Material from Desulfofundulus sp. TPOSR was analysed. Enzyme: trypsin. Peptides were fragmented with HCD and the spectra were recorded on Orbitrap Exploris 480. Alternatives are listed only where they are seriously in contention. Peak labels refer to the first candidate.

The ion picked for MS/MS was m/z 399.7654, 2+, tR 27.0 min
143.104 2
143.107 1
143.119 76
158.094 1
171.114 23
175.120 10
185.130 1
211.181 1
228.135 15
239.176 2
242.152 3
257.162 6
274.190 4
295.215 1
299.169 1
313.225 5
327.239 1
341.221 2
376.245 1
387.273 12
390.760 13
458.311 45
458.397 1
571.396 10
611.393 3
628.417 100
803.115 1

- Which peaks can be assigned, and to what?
  a2+ at 143.119 | y1-NH3+ at 158.094 | b2+ at 171.114 | y1+ at 175.120 | LA internal at 185.130 | b3+ at 228.135 | GLA internal at 242.152 | y2-NH3+ at 257.162 | y2+ at 274.190 | a4+ at 313.225 | b4+ at 341.221 | y3+ at 387.273 | precursor-H2O++ at 390.760 | y4+ at 458.311 | y5+ at 571.396 | y6-NH3+ at 611.393 | y6+ at 628.417

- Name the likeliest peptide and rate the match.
  * GLGLAIVR [almost certain]

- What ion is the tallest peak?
  The ion at m/z 628.417 is y6+, corresponding to the last 6 residues (GLAIVR), charge 1+.

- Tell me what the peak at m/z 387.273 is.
  What appears at m/z 387.273 is y3+, namely the last 3 residues (IVR), charge 1+.

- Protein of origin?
  histidine kinase (SAMN02745219_00273, A0A1M6B1D6, Desulfofundulus thermosubterraneus), residues 244 to 251.